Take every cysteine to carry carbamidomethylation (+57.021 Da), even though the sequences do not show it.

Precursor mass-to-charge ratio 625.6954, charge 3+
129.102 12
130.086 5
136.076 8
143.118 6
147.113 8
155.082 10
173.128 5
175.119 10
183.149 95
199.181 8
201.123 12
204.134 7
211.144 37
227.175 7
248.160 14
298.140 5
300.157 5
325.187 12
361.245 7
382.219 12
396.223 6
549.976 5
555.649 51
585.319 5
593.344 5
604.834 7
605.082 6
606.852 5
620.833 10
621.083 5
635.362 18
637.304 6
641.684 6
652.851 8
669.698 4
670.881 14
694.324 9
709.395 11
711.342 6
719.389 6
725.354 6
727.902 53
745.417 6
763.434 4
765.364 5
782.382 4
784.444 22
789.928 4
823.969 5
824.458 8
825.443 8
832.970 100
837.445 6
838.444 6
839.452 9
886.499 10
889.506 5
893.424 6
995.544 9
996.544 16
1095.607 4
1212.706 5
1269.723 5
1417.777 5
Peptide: PLPLNAGPAADRDLLLTK
Certainty: high, 99%
Elemental formula: C84H143N23O25
Theoretical neutral mass: 1874.0625 Da
Error: +1.0 ppm
Share of listed intensity explained: 66%
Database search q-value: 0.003
Fragment ions: y16++ 832.970; a2 183.149; y14++ 727.902; y16+++ 555.649; b2 211.144; y15++ 784.444; y12++ 635.362; y2 248.160; y13++ 670.881; internal PLN 325.187; y1-H2O 129.102; internal GP 155.082; y16-NH3++ 824.458; y1 147.113; internal LL-CO 199.181; y3 361.245; internal LL 227.175; y14-NH3++ 719.389; internal PLNA 396.223; y11 1212.706; y1-NH3 130.086; y17+++ 593.344; y17++ 889.506; y11++ 606.852; y16-H2O++ 823.969; y12 1269.723

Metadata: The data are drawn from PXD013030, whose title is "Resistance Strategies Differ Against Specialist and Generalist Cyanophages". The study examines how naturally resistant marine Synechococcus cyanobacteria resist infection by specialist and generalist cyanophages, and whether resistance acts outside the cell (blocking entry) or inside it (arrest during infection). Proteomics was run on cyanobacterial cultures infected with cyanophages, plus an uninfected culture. The sample: organism: Synechococcus; treatment: cyanophage infection. Proteolysis: trypsin. The fragmentation method was HCD, and the measurements were made on Q Exactive.